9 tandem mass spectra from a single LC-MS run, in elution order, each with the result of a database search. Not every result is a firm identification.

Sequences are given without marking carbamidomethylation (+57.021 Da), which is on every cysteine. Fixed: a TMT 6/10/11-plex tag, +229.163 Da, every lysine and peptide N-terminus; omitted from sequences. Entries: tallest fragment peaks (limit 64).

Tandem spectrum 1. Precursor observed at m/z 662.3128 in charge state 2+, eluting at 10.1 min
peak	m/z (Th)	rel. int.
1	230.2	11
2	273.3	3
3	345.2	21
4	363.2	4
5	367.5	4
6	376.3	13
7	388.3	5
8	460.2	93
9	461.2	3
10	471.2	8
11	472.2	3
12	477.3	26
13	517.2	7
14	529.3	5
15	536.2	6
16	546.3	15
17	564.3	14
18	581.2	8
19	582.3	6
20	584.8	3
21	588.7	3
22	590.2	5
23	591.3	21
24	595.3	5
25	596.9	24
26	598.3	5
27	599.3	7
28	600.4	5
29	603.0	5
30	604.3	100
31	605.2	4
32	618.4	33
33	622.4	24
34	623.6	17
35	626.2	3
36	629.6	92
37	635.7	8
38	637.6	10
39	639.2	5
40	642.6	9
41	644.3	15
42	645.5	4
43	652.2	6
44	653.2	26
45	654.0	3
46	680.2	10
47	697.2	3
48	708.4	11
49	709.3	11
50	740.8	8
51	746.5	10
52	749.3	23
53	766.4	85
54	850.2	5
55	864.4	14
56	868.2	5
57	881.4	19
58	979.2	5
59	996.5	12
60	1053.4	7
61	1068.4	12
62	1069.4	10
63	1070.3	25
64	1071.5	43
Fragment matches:
345.2: b1
376.3: y1
460.2: b2
461.2: b2 M+1
477.3: y2
517.2: b3
546.3: y3-H3PO4
626.2: y3-H2O
644.3: y3
645.5: y3 M+1
653.2: precursor-H2O++
680.2: b4
749.3: b5-H3PO4
766.4: y5-H3PO4
850.2: b6-H3PO4
864.4: y5
881.4: y6-H3PO4
Best match: DDGYS[+79.9663]TK
Reliability: high
Could also be: none found
Share of listed intensity explained: 38%

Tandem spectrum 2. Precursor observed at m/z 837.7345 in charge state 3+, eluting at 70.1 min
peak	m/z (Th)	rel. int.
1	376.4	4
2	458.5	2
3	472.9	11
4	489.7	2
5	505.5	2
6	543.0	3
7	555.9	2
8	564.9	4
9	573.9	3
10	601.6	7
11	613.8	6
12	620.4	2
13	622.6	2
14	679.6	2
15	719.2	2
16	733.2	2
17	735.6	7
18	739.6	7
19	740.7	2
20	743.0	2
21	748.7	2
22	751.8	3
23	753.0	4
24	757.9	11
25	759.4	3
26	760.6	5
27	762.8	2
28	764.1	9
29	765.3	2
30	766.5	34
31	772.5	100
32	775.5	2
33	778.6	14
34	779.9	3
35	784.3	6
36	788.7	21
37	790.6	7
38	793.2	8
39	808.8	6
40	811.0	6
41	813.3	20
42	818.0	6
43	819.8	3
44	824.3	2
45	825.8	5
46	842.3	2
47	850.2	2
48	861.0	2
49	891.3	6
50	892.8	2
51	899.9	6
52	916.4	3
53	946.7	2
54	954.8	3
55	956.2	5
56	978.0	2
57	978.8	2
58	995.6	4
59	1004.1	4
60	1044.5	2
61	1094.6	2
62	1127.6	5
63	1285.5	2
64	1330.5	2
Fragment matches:
376.4: y1
505.5: y2
564.9: y8-H3PO4++
613.8: y8++
735.6: b10-H3PO4++
759.4: y4-NH3
946.7: b13++
1004.1: b14++
1285.5: b8
Best match: LDRS[+79.9663]FLEDTT[+79.9663]PARDEK
Reliability: medium
Could also be: LDRS[+79.9663]FLEDT[+79.9663]TPARDEK (very low)

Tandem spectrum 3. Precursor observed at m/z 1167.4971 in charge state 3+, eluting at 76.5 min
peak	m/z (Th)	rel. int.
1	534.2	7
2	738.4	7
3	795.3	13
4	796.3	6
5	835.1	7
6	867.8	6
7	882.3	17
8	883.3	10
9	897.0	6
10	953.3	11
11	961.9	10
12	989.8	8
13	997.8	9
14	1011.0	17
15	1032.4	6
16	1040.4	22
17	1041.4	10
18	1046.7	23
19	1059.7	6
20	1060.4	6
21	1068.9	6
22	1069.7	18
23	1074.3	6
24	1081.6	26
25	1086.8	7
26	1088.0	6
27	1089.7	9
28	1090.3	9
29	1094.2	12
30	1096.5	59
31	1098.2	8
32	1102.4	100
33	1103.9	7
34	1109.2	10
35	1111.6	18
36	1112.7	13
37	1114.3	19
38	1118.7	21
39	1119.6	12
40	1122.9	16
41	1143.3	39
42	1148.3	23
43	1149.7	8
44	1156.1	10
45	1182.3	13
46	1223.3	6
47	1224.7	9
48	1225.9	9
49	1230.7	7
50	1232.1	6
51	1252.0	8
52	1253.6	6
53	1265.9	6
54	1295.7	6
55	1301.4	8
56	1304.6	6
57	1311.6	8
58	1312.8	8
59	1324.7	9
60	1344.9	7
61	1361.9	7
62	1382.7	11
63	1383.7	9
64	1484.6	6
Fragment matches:
534.2: y3
738.4: y5
795.3: y6
796.3: y6 M+1
882.3: y7
883.3: y7 M+1
897.0: b14-H3PO4++
953.3: y8
1011.0: b16-H3PO4++
1040.4: y9
1041.4: y9 M+1
1059.7: b16++
1081.6: y20-H2O++
1090.3: y20++ or b18-H3PO4++
1111.6: y10
1112.7: y10 M+1
1224.7: y11
1301.4: b22-NH3++ or b22-H2O++
1304.6: b23-H3PO4++
1311.6: y12
1312.8: y12 M+1
1324.7: y25-H3PO4++
1382.7: y13
1383.7: y13 M+1
Best match: DS[+79.9663]QDAS[+79.9663]AEQSDHDDEVASLASASGGFGTK
Reliability: very low
Could also be: DS[+79.9663]QDASAEQS[+79.9663]DHDDEVASLASASGGFGTK (very low); DSQDAS[+79.9663]AEQS[+79.9663]DHDDEVASLASASGGFGTK (very low)

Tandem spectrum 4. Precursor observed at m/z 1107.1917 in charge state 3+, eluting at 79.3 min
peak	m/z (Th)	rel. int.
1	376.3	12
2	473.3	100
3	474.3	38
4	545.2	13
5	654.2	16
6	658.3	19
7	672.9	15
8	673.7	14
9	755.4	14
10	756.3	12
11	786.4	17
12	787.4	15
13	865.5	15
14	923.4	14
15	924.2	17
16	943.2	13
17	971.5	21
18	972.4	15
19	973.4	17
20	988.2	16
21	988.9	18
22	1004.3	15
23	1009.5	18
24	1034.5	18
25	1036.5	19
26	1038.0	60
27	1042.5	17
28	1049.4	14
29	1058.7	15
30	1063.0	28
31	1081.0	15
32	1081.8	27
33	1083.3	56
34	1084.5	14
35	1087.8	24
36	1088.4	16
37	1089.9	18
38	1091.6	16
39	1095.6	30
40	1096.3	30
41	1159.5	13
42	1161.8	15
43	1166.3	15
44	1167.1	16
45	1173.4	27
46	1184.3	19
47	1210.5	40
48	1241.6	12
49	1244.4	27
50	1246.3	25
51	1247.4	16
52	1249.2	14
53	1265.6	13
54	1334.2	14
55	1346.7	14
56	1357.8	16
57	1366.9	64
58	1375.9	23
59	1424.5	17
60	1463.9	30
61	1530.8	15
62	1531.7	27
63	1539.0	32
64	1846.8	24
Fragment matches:
376.3: y1
473.3: y2
474.3: y2 M+1
545.2: b3
654.2: y3
658.3: b4
755.4: y4
786.4: b5 or y5-H3PO4
923.4: b16++
971.5: y6
972.4: y6 M+1
988.2: b17++
1038.0: b18++
1081.0: b19++
1159.5: y8
1166.3: b21-H2O++
1424.5: b25++
1463.9: b26-H2O++
1530.8: b13
Best match: TDVIQGDDVADATSEVEVSSTSETT[+79.9663]PK
Reliability: fairly high
Could also be: TDVIQGDDVADATSEVEVSSTSET[+79.9663]TPK (very low)
Share of listed intensity explained: 33%

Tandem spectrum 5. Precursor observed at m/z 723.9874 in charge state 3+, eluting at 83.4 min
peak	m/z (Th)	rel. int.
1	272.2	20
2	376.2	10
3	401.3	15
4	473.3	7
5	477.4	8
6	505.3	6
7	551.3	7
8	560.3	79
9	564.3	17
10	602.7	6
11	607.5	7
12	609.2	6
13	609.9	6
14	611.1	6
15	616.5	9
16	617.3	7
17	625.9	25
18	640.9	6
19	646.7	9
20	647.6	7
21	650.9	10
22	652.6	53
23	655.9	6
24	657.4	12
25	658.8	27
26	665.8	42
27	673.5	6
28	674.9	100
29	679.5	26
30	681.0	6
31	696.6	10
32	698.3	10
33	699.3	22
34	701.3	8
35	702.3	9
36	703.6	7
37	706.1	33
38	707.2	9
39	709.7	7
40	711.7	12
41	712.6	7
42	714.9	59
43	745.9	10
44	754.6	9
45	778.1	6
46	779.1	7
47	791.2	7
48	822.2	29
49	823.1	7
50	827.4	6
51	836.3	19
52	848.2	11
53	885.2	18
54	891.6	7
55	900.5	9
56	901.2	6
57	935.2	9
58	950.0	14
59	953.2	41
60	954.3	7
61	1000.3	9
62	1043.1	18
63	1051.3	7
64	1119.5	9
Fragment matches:
272.2: y2
401.3: y3
551.3: y9-H2O++
560.3: y9++
564.3: y4
625.9: b10-H3PO4++
665.8: b10-H2O++
673.5: b5-H3PO4
674.9: b10++
822.2: y6 or y14-H3PO4++
827.4: y13++
836.3: b13-H3PO4++
935.2: y7
950.0: b14++
1051.3: b7
1119.5: y9
Best match: TVSS[+79.9663]SS[+79.9663]LPSLEEYEPR
Reliability: very low
Could also be: TVSSS[+79.9663]S[+79.9663]LPSLEEYEPR (very low); TVS[+79.9663]SSS[+79.9663]LPSLEEYEPR (very low); TVSS[+79.9663]S[+79.9663]SLPSLEEYEPR (very low)

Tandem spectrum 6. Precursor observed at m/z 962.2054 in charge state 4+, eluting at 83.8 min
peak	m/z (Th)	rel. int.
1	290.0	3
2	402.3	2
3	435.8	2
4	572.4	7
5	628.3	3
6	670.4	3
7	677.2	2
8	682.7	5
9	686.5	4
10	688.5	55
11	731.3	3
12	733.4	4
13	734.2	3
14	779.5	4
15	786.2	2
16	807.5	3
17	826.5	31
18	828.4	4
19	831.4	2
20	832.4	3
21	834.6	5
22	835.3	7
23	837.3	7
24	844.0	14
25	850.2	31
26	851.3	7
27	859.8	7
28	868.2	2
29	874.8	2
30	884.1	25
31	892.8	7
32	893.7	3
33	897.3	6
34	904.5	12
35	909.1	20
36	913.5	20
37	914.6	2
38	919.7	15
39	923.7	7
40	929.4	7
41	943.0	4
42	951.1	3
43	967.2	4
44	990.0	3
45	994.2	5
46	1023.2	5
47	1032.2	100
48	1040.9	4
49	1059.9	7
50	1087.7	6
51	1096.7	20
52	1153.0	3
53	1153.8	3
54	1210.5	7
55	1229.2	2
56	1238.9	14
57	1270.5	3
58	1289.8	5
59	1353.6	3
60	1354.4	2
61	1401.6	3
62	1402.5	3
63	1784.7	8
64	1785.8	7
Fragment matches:
290.0: y2
402.3: b2
435.8: y7++
572.4: b4-H3PO4
670.4: b4
733.4: y13++
826.5: y15++
844.0: b15-H3PO4++
850.2: b6-H3PO4
851.3: b6-H3PO4 M+1
1270.5: b9
1353.6: b10-H2O
1354.4: b10-H2O M+1
1784.7: b15
1785.8: b15 M+1
Best match: TAST[+79.9663]PT[+79.9663]PPQTGGGLEPQANGETPQVAVIVRPDDR
Reliability: low
Could also be: TAS[+79.9663]TPT[+79.9663]PPQTGGGLEPQANGETPQVAVIVRPDDR (very low)

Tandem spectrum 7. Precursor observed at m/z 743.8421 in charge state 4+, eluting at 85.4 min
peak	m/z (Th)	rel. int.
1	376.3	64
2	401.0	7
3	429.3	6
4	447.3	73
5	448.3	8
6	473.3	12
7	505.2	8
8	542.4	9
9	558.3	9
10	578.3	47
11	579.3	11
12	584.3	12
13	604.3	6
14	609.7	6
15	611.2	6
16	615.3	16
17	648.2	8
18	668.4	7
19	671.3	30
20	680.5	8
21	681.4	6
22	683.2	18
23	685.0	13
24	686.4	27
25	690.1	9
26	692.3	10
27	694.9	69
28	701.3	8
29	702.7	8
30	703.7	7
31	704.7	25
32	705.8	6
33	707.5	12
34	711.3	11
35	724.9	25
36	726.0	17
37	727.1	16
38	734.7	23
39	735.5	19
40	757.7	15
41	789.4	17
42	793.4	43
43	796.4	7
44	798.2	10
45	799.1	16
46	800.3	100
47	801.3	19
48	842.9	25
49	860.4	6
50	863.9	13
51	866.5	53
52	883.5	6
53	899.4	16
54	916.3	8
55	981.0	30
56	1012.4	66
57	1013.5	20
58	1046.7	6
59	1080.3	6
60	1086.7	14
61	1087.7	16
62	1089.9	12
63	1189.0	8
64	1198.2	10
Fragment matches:
376.3: y1
447.3: y2
448.3: y2 M+1
542.4: b3
578.3: y3
579.3: y3 M+1
671.3: b4
707.5: y4
724.9: b11-H2O++
789.4: b12-H2O++
798.2: b12++
800.3: b5
801.3: b5 M+1
981.0: y15++
1012.4: b7
1013.5: b7 M+1
1046.7: b16++
1089.9: b17++
1189.0: b19-H2O++
1198.2: b19++
Best match: AQIEEPDPPEMETS[+79.9663]LDSSEMAK
Reliability: low
Could also be: AQIEEPDPPEMET[+79.9663]SLDSSEMAK (very low); AQIEEPDPPEMETSLDS[+79.9663]SEMAK (very low); AQIEEPDPPEMETSLDSS[+79.9663]EMAK (very low)

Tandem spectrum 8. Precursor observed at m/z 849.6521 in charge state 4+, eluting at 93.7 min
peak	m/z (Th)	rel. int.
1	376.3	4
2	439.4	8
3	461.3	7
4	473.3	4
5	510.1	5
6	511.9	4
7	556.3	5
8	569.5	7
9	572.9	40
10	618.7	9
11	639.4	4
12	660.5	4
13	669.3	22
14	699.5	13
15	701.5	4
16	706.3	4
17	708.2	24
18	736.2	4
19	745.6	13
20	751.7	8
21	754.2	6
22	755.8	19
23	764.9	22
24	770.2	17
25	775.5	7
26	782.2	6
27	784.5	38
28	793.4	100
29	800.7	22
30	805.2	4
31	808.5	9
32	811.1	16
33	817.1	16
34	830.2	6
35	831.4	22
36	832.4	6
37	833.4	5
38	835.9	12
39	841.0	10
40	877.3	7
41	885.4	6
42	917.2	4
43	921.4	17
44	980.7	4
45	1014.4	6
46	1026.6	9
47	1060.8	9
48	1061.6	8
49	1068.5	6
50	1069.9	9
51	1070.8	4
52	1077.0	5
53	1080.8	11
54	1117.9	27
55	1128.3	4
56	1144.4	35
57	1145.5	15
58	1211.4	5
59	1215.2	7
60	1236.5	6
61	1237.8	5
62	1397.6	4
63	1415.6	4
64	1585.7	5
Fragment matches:
572.9: y10++
618.7: b9++
784.5: b12++
800.7: y14++
808.5: b5
831.4: y7
832.4: y7 M+1
841.0: b13++
921.4: b6
1026.6: b16++
1060.8: b17-H2O++
1069.9: b17++
1080.8: y19++
1144.4: y10
1145.5: y10 M+1
1236.5: b9
Best match: ATT[+79.9663]PQLTDVSEDLDQQSLPSEPEETLSR
Reliability: low
Could also be: AT[+79.9663]TPQLTDVSEDLDQQSLPSEPEETLSR (very low)

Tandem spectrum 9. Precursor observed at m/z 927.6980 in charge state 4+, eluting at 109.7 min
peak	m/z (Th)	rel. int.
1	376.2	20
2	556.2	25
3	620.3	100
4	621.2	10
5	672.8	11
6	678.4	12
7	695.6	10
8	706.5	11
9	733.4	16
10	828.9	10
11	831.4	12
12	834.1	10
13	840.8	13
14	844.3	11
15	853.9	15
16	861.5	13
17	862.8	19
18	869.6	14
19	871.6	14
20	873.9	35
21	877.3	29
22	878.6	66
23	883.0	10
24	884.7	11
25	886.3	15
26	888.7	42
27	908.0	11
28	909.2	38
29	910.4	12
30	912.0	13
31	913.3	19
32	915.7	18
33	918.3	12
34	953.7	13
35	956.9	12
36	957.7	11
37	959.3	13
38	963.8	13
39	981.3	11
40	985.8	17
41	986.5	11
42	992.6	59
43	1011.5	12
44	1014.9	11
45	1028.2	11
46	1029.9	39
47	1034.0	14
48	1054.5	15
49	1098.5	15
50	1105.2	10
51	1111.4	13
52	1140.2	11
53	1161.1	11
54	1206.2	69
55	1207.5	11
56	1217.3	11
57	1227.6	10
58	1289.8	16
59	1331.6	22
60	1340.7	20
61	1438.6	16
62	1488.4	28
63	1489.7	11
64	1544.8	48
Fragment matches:
376.2: y1
620.3: y3
621.2: y3 M+1
733.4: y4
877.3: b6
913.3: y14++
1011.5: y7-NH3
1161.1: y18++
1206.2: b18++
1331.6: b21-H2O++
1340.7: b21++
1438.6: b23++
1488.4: b24++
1489.7: y23++
1544.8: b25++
Best match: AQPFGFIDS[+79.9663]DT[+79.9663]DAEEERIPATPVVIPM[+15.9949]K
Reliability: low
Could also be: AQPFGFIDS[+79.9663]DTDAEEERIPAT[+79.9663]PVVIPM[+15.9949]K (very low)

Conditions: Sample origin: Homo sapiens. The study examines how short (3 h) amino acid withdrawal remodels the phosphoproteome of cytosolic and nuclear fractions of HEK293T cells. Fractionated samples from fed and starved cells were combined by TMT labelling, enriched for phosphopeptides and split into high-pH fractions. Sample details: strain: HEK293T; material: cells; extract: phosphopeptide enrichment (Fe-NTA); fraction: 3. The protease here was trypsin. Spectra from Orbitrap Fusion Lumos, fragmentation method CID. Fragments were measured at unit resolution, so match them within 0.5 m/z.